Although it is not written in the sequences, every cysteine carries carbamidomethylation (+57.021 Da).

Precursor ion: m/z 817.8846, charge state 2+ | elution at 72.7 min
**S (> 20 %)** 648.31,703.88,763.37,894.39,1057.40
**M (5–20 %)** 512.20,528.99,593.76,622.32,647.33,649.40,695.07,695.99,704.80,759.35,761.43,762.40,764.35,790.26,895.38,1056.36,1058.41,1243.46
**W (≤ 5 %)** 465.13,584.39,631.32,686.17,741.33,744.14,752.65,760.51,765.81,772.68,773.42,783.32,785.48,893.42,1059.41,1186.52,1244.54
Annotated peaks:
y4	512.20
y5 +K[Label:13C(6)15N(2)]	648.31
y6 +D	763.37
y7 +M	894.39
y8 +Y	1057.40
y9 +E	1186.52
y9++	593.76
y10 +G	1243.46
y10++	622.32
y11++ +Y	703.88
y12++ +D	761.43
b6	741.33
y5-NH3	631.32
y5 iso1	649.40
y6 iso1	764.35
y7 iso1	895.38
y8 iso1	1058.41
y10 iso1	1244.54
Ranking: {"IDYGEYMDK[Label:13C(6)15N(2)]NNVR[Label:13C(6)15N(4)]": "99%"}
Modified residues: a heavy SILAC label on K9 and a heavy SILAC label on R13; Theoretical neutral mass: 1633.7525 Da; Error: +1.3 ppm; Explained intensity: 75%; Cleavages seen: 9 of 12; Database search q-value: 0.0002; Source protein: Single-stranded DNA-binding protein, mitochondrial (SSBP1, Q04837); Location: 114-126; Taxon: Homo sapiens; Residues whose order the peaks leave open: N10-R13

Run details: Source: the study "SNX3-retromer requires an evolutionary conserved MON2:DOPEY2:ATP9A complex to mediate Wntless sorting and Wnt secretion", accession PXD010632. The sample is from Homo sapiens. Sample conditions: strain: RPE-1; material: cell lysate; extract: GFP nanotrap immunoprecipitation; silac channels: GFP (light), GFP-SNX3 (medium), GFP-SNX12 (heavy). Proteins were cut into peptides with trypsin. Instrument: LTQ Orbitrap Velos; fragmentation: CID. The fragment scans are low resolution (about ±0.5 m/z).